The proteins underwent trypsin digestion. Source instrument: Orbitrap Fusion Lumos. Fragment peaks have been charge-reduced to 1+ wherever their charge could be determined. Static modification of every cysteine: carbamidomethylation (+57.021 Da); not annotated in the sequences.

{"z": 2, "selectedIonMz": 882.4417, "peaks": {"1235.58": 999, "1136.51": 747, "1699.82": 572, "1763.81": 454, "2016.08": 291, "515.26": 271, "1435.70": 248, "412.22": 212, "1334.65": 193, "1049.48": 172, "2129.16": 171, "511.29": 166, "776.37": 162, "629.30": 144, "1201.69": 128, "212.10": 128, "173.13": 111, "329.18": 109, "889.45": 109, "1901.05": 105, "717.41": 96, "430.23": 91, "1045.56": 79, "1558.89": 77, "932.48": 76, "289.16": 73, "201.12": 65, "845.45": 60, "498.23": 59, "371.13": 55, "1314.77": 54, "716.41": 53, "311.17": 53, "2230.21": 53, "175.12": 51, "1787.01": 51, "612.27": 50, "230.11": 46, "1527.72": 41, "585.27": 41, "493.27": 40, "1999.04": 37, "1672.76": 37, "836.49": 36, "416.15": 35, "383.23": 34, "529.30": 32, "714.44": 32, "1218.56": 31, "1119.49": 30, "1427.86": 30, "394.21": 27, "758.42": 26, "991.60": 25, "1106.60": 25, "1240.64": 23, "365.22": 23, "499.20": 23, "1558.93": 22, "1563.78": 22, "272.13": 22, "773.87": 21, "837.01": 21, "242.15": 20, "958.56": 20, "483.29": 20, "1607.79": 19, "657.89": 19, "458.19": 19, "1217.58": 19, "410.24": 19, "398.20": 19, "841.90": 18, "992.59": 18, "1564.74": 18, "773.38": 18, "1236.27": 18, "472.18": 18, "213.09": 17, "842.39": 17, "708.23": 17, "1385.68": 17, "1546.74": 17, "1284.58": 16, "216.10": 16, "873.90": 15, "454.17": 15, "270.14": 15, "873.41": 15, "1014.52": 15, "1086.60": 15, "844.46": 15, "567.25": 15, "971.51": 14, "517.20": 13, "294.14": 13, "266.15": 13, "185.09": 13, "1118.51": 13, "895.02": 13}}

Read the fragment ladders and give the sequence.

Neutral mass 1762.869 Da (precursor m/z 882.4417, 2+).

y series, read from the C-terminus, beginning at water plus a proton (19.018):
y1 175.12: +156.10 = R
y2 289.16: +114.04 = N
y4 515.26: +226.10 = a gap (could be E + P, in either order)
y5 629.30: +114.04 = N
y6 776.37: +147.07 = F
y7 889.45: +113.08 = L/I
y8 1049.48: +160.03 = C(+57.02)
y9 1136.51: +87.03 = S
y10 1235.58: +99.07 = V
y11 1334.65: +99.07 = V
y12 1435.70: +101.05 = T
Remainder from the last y ion to MH+: 328.18 = a stretch that the mass alone does not identify

b series, N-terminal end first, starting from the mass of a proton (1.007):
b2 201.12: +200.11 = a gap (could be L/I + S, or T + V, in either order)
b3 329.18: +128.06 = Q
b4 430.23: +101.05 = T
b5 529.30: +99.07 = V

Combined: <200.11>QTVVSCLFN<226.10>NR. These steps give only the mass of each gap. Each L may be isoleucine.

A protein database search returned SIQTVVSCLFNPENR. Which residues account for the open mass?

SI accounts for the 200.11 gap (calc. 200.116).
PE accounts for the 226.10 gap (calc. 226.095).
The whole peptide comes to 1762.867 Da, against 1762.869 measured.

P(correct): 0.99
Fragment assignments: 173.13 [a2+] | 175.12 [y1+] | 201.12 [b2+] | 212.10 [internal NP] | 230.11 [internal QT] | 242.15 [internal IQ] | 272.13 [y2-NH3+] | 289.16 [y2+] | 311.17 [b3-H2O+] | 329.18 [b3+] | 412.22 [b4-H2O+] | 430.23 [b4+] | 498.23 [y4-NH3+] | 511.29 [b5-H2O+] | 515.26 [y4+] | 529.30 [b5+] | 612.27 [y5-NH3+] | 629.30 [y5+] | 773.38 [y13-H2O++] | 773.87 [y13-NH3++] | 776.37 [y6+] | 889.45 [y7+] | 1049.48 [y8+] | 1118.51 [y9-H2O+] | 1119.49 [y9-NH3+] | 1136.51 [y9+] | 1217.58 [y10-H2O+] | 1218.56 [y10-NH3+] | 1235.58 [y10+] | 1334.65 [y11+] | 1435.70 [y12+] | 1546.74 [y13-NH3+]